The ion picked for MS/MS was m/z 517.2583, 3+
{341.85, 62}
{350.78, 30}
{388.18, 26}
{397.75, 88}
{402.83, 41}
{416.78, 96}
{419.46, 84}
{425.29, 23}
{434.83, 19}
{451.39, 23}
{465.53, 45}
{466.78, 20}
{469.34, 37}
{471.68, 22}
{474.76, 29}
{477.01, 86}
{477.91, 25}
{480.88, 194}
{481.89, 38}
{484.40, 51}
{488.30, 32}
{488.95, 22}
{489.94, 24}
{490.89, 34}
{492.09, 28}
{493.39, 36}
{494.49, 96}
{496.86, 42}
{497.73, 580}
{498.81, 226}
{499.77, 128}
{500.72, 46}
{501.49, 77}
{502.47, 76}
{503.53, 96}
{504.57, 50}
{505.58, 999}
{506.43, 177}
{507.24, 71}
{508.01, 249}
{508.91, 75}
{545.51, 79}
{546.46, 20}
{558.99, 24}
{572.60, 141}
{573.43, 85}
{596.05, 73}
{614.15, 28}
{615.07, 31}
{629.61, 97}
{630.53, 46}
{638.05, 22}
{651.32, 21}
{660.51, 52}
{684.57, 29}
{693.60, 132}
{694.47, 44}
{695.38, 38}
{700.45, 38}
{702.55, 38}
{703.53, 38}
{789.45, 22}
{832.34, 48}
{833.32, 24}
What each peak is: 700.45 -> y6, 419.46 -> y7 2+, 477.01 -> y8 2+, 397.75 -> y10 3+, 416.78 -> b7-H2O 2+, 480.88 -> b8-H2O 2+, 693.60 -> b12-H2O 2+, 572.60 -> y5 or b10-H2O 2+
Best hit: ETETHDHQALIQK
P(correct): 99%
Elemental formula: C65H104N20O24
Calculated mass: 1548.7532 Da
Backbone bonds with an ion: 4 of 12
Order not fixed by the main ion series: E1-E3, T4-H5, Q8-K13

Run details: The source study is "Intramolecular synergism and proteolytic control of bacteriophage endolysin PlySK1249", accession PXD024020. The study's record names Streptococcus agalactiae FSL S3-026 and Streptococcus dysgalactiae subsp. equisimilis SK1249. enzyme=trypsin. Fragment tolerance: 0.5 m/z.